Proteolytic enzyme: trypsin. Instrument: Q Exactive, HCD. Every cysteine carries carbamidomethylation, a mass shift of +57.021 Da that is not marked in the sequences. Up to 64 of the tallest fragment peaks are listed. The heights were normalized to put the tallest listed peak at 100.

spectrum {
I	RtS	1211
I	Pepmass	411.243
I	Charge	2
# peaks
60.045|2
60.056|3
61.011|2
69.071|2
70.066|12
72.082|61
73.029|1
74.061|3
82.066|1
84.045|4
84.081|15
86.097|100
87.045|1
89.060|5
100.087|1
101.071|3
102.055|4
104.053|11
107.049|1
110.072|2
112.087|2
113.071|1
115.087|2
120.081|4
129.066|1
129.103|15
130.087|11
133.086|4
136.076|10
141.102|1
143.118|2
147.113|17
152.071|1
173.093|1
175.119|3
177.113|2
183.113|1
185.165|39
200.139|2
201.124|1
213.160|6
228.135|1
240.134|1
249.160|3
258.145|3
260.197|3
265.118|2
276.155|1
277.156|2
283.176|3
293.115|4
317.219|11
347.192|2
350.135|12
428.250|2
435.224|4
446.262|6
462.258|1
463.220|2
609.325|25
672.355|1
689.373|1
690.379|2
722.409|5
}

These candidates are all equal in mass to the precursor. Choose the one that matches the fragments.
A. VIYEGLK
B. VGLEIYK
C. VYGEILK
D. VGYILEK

(A)

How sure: 0.99
What each peak is: 86.10 = Imm-L/I | 72.08 = Imm-V | 185.17 = a2 | 609.33 = y5 | 147.11 = y1 | 84.08 = Imm-K-NH3 | 129.10 = y1-H2O | 350.14 = internal-YEG | 317.22 = y3 | 130.09 = y1-NH3 | 136.08 = Imm-Y | 213.16 = b2 | 446.26 = y4 | 722.41 = y6 | 84.05 = Imm-E-H2O | 102.06 = Imm-E | 293.12 = internal-YE | 249.16 = internal-IY-CO | 260.20 = y2 | 463.22 = internal-IYEG | 265.12 = internal-YE-CO | 428.25 = y4-H2O | 277.16 = internal-IY